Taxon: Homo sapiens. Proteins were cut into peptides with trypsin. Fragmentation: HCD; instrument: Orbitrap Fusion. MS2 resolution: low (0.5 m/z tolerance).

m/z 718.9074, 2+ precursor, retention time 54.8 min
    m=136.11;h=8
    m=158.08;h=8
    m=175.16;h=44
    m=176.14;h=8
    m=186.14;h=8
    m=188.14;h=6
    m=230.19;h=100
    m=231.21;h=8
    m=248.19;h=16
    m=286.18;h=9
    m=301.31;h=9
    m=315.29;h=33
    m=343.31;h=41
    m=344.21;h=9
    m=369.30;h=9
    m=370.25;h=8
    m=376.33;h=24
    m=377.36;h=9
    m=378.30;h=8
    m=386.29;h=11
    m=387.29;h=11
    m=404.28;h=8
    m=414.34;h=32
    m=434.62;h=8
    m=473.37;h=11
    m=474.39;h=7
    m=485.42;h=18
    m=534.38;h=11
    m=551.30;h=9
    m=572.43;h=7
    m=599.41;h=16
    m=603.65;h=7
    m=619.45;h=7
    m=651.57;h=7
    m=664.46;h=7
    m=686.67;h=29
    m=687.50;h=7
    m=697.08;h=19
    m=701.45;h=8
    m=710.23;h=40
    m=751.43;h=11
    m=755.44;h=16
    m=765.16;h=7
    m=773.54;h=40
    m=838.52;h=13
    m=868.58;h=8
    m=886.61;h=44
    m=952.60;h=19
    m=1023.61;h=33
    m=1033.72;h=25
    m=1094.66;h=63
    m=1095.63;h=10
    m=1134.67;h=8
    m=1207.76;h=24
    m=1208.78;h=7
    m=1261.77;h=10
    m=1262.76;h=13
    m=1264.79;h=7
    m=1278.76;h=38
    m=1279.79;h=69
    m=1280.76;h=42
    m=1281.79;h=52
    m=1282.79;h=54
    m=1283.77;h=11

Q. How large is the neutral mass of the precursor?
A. The calculation (m/z − 1.00728) × 2 returns 1435.800 Da.

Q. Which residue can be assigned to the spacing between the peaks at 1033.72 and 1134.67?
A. It works out to 100.95, which fits threonine (T) (residue mass 101.05).

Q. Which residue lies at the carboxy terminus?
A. That is arginine (R).

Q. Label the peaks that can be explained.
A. y(1) 175.16 | y(3) 404.28 | y(4) 551.30 | y(5) 664.46 | y(6) 751.43 | y(6)(2+) 376.33 | y(7) 838.52 | y(8) 952.60 | y(9) 1023.61 | y(10) 1094.66 | b(1) 343.31 | b(2) 414.34 | b(3) 485.42 | b(4) 599.41 | b(6) 773.54 | b(7) 886.61 | b(8) 1033.72 | b(9) 1134.67 | b(10) 1262.76 | y(1)-17 158.08 | y(2)-17 286.18 | y(3)-17 387.29 | y(4)-17 534.38 | b(6)-18 755.44 | b(7)-18 868.58 | a(1) 315.29 | a(2) or y(3)-18 386.29 | parent-18(2+) 710.23 | y(10) iso1 1095.63

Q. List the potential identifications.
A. [TMT6plex]-LAANSSLFTQR
Assignment confidence: 0.99

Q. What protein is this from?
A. Citron Rho-interacting kinase (CIT, O14578), residues 790 to 800.

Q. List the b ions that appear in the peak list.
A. b1, b2, b3, b4, b6, b7, b8, b9 and b10.

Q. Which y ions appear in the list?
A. y1, y3, y4, y5, y6, y7, y8, y9 and y10.